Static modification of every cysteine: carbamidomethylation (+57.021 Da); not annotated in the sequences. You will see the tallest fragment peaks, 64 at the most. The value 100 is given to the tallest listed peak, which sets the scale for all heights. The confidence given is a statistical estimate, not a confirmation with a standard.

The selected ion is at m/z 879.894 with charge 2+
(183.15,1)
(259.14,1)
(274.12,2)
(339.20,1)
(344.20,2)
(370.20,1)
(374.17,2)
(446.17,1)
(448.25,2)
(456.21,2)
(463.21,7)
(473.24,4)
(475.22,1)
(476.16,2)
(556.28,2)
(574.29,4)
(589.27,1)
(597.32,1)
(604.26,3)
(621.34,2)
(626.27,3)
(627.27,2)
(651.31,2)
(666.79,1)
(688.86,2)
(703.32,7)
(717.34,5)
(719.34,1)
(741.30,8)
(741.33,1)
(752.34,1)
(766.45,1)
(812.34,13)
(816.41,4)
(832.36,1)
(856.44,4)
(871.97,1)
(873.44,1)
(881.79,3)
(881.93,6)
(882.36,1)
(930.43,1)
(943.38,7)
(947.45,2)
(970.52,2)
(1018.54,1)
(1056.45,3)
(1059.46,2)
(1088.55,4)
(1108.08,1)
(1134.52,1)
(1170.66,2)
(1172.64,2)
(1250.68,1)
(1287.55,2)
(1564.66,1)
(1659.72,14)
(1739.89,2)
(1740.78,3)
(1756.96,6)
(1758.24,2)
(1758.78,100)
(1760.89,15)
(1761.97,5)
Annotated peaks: 344.20 b3, 374.17 int PFE, 446.17 y4-NH3, 463.21 y4, 473.24 b4, 475.22 int PFET, 556.28 b5-H2O, 574.29 b5, 604.26 int PFETE, 626.27 y5, 703.32 b6, 717.34 int PFETEL, 741.30 y6, 812.34 y7, 816.41 b7, 943.38 y8, 947.45 b8, 1056.45 y9, 1659.72 y14, 1758.78 prec
Top hit: VPFETELMADYGCAR
Chance of being right: 99%
Other contenders: none found
Elemental formula: C76H115N19O25S2
Calculated mass: 1757.7753 Da
Intensity explained: 65%
Bonds covered: 10 of 14
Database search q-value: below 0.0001
Source protein: Histidine utilization repressor (CCNA_01013, A0A0H3C748)
Location: 28-42
Protein's organism: Caulobacter vibrioides
Order taken from the database: P2-F3, G12-R15

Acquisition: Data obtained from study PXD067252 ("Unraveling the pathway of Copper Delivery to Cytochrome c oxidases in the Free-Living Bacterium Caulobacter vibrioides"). Taxon: Caulobacter vibrioides NA1000. Experimental condition: strain: NA1000; material: whole cells. enzyme=trypsin. The instrument in this experiment was timsTOF Pro.